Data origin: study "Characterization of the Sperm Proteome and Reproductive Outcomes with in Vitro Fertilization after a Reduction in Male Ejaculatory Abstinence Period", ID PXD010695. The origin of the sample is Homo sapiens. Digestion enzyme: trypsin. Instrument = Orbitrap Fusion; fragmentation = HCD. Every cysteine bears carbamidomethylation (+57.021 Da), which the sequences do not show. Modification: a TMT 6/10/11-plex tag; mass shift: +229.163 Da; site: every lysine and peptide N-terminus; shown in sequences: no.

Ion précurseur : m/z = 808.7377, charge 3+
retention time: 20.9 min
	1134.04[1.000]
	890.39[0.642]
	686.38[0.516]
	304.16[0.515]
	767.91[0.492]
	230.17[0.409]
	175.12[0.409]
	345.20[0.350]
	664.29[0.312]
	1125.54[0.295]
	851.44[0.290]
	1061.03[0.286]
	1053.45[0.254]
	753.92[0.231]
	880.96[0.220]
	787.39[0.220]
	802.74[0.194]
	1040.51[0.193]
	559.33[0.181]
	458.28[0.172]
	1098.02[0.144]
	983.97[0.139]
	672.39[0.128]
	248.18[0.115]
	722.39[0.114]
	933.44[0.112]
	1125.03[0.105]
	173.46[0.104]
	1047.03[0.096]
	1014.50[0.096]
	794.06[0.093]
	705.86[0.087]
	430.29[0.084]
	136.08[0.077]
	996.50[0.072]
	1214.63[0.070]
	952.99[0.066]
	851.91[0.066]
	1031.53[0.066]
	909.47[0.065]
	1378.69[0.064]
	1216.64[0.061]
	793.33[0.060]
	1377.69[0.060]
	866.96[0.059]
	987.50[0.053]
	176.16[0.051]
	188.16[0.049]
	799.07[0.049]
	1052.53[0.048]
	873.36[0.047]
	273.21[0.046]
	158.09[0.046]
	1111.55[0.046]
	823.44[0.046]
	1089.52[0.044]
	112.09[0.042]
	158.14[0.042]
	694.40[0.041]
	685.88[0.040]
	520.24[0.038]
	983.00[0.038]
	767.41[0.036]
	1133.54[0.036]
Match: DITYEYKYPEGSSEER (0.99)
Modified residues: only the fixed ones; Share of listed intensity explained: 71%; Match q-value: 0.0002; From protein: Protein-glutamine gamma-glutamyltransferase 4 (TGM4, P49221); Residues: 433-448; Order not shown by the fragments: none
Assignments: 890.39 -> y8, 686.38 -> b7^2, 304.16 -> y2, 767.91 -> b8^2, 230.17 -> intact tag, 175.12 -> y1, 345.20 -> b1, 664.29 -> y6, 1125.54 -> b15^2, 851.44 -> b5, 1061.03 -> b14^2, 1053.45 -> y9, 880.96 -> b10^2, 787.39 -> y11^2, 802.74 -> precursor-H2O^3, 1040.51 -> y15^2, 559.33 -> b3, 458.28 -> b2, 983.97 -> y14^2, 722.39 -> b4, 933.44 -> y13^2, 1014.50 -> b6, 705.86 -> y10^2, 430.29 -> a2, 136.08 -> immonium Y, 996.50 -> b13^2, 952.99 -> b12^2, 851.91 -> y12^2, 909.47 -> b11^2, 793.33 -> y7, 987.50 -> b13-H2O^2, 873.36 -> y8-NH3, 158.09 -> y1-NH3, 823.44 -> a5, 112.09 -> immonium R-NH3, 694.40 -> a4, 520.24 -> y4